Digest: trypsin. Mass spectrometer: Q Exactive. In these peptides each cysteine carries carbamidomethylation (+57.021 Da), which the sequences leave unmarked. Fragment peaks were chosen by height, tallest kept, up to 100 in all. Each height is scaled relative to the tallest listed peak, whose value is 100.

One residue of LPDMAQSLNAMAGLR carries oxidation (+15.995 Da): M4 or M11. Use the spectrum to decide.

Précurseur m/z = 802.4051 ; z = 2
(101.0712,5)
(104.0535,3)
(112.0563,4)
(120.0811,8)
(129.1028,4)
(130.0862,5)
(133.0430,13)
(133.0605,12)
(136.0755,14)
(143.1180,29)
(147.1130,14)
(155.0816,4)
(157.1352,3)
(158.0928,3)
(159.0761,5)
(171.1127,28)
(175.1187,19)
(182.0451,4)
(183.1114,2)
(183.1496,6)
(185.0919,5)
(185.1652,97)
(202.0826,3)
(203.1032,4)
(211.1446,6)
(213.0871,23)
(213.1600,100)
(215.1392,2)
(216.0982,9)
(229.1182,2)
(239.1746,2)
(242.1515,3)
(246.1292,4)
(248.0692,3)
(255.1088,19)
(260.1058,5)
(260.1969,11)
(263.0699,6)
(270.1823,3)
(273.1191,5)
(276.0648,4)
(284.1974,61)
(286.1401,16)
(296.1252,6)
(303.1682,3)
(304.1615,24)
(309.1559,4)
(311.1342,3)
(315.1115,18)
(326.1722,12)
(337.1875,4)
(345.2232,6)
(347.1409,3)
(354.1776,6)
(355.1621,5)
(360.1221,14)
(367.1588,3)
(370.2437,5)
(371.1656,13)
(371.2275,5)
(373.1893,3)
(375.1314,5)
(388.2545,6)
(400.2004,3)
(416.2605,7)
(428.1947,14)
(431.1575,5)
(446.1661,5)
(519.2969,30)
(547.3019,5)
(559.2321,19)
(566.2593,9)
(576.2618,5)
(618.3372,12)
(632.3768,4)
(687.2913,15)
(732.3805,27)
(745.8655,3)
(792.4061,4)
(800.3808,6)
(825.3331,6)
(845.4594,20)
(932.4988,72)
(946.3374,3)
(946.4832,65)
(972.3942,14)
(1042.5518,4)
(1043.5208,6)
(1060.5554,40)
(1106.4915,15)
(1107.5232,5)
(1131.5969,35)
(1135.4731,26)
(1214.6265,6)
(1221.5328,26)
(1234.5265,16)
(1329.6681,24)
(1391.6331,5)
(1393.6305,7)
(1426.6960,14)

Judged by y9 at 932.4988, y10 at 1060.5554 and y11 at 1131.5969, the fit is to M4 and not to M11. The peptide is LPDM(+15.99)AQSLNAMAGLR; the site is M4.

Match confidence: 0.99
Interpreted peaks:
y9: 932.4988
y10: 1060.5554
y11: 1131.5969
y7: 732.3805
y8: 845.4594
y1: 175.1187
internal-PDM(+15.99): 360.1221
b3: 326.1722
y6: 618.3372
y4: 416.2605
y12-CH4SO: 1214.6265
b2: 211.1446
a2: 183.1496
y3: 345.2232
y10-NH3: 1043.5208
internal-MAG: 260.1058
internal-PDM(+15.99)A: 431.1575
y5: 547.3019
imm Q: 101.0712
y10-H2O: 1042.5518
y14++: 745.8655
internal-MAGL: 373.1893
imm M: 104.0535
internal-AGL: 242.1515
internal-M(+15.99)AQ: 347.1409
y1-NH3: 158.0928
Apparently also in the isolation window: IVAVDCPGCIMQIK [z=2] - y1 147.1130, b2 213.1600, y2 260.1969, b3 284.1974, y3 388.2545, y4 519.2969, y5 632.3768, y6 792.4061, y8 946.4832, y10 1221.5328